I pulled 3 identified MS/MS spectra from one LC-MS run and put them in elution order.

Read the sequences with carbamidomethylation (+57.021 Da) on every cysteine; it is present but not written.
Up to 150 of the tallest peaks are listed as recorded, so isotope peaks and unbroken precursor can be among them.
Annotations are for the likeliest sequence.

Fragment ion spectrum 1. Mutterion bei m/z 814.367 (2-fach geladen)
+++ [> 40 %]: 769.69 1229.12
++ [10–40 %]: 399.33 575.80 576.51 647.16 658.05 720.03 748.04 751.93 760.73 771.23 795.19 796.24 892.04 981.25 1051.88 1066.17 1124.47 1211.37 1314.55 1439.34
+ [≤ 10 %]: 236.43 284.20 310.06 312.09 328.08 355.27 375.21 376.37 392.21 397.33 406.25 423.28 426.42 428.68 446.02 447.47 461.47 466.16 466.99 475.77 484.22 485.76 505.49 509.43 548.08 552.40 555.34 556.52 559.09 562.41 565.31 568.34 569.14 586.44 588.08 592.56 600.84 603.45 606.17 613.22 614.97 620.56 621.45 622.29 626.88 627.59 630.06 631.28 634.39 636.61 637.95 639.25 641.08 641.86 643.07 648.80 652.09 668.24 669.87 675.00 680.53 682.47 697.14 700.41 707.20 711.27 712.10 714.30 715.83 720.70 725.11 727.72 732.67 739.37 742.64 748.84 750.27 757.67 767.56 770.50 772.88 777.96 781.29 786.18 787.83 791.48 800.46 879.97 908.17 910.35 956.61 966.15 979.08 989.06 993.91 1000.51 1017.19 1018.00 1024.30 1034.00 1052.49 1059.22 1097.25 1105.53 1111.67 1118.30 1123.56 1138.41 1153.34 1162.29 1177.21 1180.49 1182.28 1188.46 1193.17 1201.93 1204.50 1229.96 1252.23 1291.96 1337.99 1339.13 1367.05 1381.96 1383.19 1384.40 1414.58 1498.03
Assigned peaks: 446.02 [b4-NH3], 548.08 [a5], 559.09 [b5-NH3], 575.80 [b5], 630.06 [b6-NH3], 647.16 [b6], 720.03 [y7], 748.04 [b7], 908.17 [b8], 979.08 [b9], 981.25 [y9], 1066.17 [b10], 1211.37 [b11-H2O], 1229.12 [b11], 1229.96 [b11 iso1], 1439.34 [b13]
Putative IDs:
* NMCGIATCASYPIVA: 99%

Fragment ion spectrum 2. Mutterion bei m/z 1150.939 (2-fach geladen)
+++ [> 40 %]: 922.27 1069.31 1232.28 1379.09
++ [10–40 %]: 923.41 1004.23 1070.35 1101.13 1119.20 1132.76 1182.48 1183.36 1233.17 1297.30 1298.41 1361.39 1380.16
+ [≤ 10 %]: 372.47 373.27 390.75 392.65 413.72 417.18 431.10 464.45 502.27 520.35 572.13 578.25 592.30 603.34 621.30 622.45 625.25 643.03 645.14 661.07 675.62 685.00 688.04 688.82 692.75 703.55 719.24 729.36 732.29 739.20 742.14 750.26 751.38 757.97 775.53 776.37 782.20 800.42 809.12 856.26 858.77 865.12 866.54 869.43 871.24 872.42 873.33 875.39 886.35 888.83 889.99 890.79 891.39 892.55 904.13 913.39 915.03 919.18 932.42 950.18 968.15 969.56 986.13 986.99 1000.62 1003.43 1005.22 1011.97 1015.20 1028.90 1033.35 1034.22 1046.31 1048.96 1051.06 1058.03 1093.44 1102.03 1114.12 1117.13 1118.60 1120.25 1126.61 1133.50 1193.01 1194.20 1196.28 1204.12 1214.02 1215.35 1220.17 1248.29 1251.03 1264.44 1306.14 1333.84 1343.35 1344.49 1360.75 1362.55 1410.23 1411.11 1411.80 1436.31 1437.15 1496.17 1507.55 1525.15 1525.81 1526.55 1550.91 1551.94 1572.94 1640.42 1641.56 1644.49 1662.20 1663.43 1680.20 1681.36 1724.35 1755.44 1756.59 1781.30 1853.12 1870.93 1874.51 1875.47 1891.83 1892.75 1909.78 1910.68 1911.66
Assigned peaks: 431.10 [b4], 621.30 [y5], 622.45 [y5 iso1], 643.03 [b6-H2O], 661.07 [b6], 732.29 [y6-H2O], 750.26 [y6], 751.38 [y6 iso1], 865.12 [y7], 904.13 [y8-H2O], 922.27 [y8], 923.41 [y8 iso1], 986.13 [b9-H2O], 986.99 [b9-H2O iso1], 1004.23 [b9], 1005.22 [b9 iso1], 1069.31 [y9], 1070.35 [y9 iso1], 1093.44 [y19++], 1101.13 [b10-H2O], 1102.03 [b10-H2O iso1], 1119.20 [b10], 1120.25 [b10 iso1], 1182.48 [y10], 1183.36 [y10 iso1], 1232.28 [b11], 1233.17 [b11 iso1], 1297.30 [y11], 1298.41 [y11 iso1], 1361.39 [b12-H2O], 1362.55 [b12-H2O iso1], 1379.09 [b12], 1380.16 [b12 iso1], 1410.23 [y12], 1411.11 [y12 iso1], 1507.55 [y13-H2O], 1640.42 [y14], 1641.56 [y14 iso1], 1680.20 [b15], 1681.36 [b15 iso1], 1755.44 [y15], 1756.59 [y15 iso1], 1910.68 [b17], 1911.66 [b17 iso1]
Putative IDs:
* DADEDDDDLDLFGDETEEDK: 99%

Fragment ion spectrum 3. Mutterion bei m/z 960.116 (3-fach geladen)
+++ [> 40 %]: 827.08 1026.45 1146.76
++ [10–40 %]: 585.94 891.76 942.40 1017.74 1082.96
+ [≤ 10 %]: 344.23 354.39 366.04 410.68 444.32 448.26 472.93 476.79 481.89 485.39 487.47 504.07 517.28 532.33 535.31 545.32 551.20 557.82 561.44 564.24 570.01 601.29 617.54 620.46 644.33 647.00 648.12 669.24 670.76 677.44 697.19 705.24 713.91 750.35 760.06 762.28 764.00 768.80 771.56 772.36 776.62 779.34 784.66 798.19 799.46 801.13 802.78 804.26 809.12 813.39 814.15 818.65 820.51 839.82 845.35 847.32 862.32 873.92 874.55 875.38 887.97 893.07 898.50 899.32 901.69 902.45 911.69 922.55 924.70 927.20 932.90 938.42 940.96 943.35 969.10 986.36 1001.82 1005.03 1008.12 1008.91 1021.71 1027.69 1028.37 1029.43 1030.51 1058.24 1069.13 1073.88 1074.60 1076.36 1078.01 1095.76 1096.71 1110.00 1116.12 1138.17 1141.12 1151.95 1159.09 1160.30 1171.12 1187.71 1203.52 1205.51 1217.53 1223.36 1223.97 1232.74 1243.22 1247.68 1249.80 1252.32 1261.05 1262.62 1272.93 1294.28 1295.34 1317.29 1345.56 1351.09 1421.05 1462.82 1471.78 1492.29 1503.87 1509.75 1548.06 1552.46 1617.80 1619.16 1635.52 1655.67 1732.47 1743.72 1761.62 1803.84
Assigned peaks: 472.93 [b4], 585.94 [b5], 827.08 [b7], 891.76 [y19++], 1017.74 [y22-NH3++ or y22-H2O++], 1026.45 [y22++], 1073.88 [y23-H2O++], 1082.96 [y23++], 1146.76 [y24++], 1203.52 [y25++], 1223.36 [b24++], 1243.22 [b11], 1261.05 [y26++], 1294.28 [b26++], 1317.29 [y27++], 1635.52 [y18]
Putative IDs:
* (ac)-SDLDIQIPTAFDPFAEANAGDSGAAAGSK: 90%

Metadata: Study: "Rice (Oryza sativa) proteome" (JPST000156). The sample derives from Oryza sativa. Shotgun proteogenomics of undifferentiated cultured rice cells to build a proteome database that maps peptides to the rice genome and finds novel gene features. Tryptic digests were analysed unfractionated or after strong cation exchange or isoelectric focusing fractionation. Sample conditions: material: undifferentiated cultured cells; extract: tryptic digest; fraction: SCX flow-through. The peptides result from digestion with trypsin. Fragment spectra were generated by CID and measured on LTQ Orbitrap. MS2 resolution: low (0.5 m/z tolerance).